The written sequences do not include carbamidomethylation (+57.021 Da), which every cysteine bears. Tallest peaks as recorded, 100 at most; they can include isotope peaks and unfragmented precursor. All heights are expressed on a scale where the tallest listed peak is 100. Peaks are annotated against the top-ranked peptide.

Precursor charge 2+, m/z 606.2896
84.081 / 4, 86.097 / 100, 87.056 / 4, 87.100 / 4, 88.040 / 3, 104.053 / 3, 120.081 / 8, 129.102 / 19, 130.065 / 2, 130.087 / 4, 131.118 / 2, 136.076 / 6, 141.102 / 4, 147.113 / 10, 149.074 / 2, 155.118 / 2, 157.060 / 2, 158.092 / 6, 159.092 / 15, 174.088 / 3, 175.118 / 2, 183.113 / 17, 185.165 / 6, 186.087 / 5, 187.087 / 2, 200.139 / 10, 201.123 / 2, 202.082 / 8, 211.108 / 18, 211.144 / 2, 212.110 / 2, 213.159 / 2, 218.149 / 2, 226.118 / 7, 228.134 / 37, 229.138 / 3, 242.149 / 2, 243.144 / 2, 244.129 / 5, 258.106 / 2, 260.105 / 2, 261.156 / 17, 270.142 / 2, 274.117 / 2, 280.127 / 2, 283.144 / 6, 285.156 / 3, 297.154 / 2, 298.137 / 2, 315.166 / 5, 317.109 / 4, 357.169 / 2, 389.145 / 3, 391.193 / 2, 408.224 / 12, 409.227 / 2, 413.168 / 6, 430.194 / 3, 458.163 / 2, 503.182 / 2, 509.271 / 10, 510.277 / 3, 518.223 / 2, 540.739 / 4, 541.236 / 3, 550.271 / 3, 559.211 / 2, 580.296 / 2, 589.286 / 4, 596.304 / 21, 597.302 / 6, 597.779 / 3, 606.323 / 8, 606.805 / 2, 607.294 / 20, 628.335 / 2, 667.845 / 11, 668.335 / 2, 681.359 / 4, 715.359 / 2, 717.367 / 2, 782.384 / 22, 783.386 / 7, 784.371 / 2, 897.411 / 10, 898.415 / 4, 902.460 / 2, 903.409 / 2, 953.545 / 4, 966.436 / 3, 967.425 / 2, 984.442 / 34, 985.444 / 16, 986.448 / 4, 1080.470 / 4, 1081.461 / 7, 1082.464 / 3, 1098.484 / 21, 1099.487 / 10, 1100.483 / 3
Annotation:
- 147.113: y(1)
- 261.156: y(2)
- 408.224: y(3)
- 509.271: y(4)
- 596.304: y(5)
- 782.384: y(6)
- 897.411: y(7)
- 984.442: y(8)
- 1098.484: y(9)
- 228.134: b(2)
- 315.166: b(3)
- 430.194: b(4)
- 129.102: y(1)-H2O
- 130.087: y(1)-NH3
- 243.144: y(2)-H2O
- 244.129: y(2)-NH3
- 391.193: y(3)-NH3
- 966.436: y(8)-H2O
- 1080.470: y(9)-H2O
- 1081.461: y(9)-NH3
- 540.739: y(9)-H2O(2+)
- 211.108: b(2)-NH3
- 297.154: b(3)-H2O
- 298.137: b(3)-NH3
- 413.168: b(4)-NH3
- 200.139: a(2)
- 597.779: precursor-NH3(2+)
- 174.088: internal NS-CO
- 202.082: internal NS
- 274.117: internal WS
- 317.109: internal NSD
- 389.145: internal SDW
- 84.081: imm. K-NH3
- 86.097: imm. L/I
- 87.056: imm. N
- 88.040: imm. D
- 120.081: imm. F
- 159.092: imm. W
- 87.100: imm. L/I+i
- 212.110: b(2)-NH3+i
- 229.138: b(2)+i
- 409.227: y(3)+i
- 510.277: y(4)+i
- 541.236: y(9)-H2O(2+)+i
- 597.302: y(5)+i
- 783.386: y(6)+i
- 898.415: y(7)+i
- 985.444: y(8)+i
- 986.448: y(8)+2i
- 1082.464: y(9)-NH3+i
- 1099.487: y(9)+i
- 1100.483: y(9)+2i
Top hit: INSDWSTFNK (99%)
Modifications: none
Theoretical neutral mass: 1210.5619 Da
Error: +2.3 ppm
Intensity explained: 75%
Bond coverage: 9 of 9
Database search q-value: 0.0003
Protein: Glycoside hydrolase family protein 48 (PSYICH_LOCUS14187, A0A9P0DCZ3)
Protein positions: 79-88
Order not fixed by the main ion series: none

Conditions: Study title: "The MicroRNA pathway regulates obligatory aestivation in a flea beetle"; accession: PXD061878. The sample under study is from Psylliodes chrysocephalus. Experimental condition: material: whole body, adult females (pool of 4). The sample was digested using trypsin. For these measurements the instrument was Q Exactive and fragmentation was done by HCD.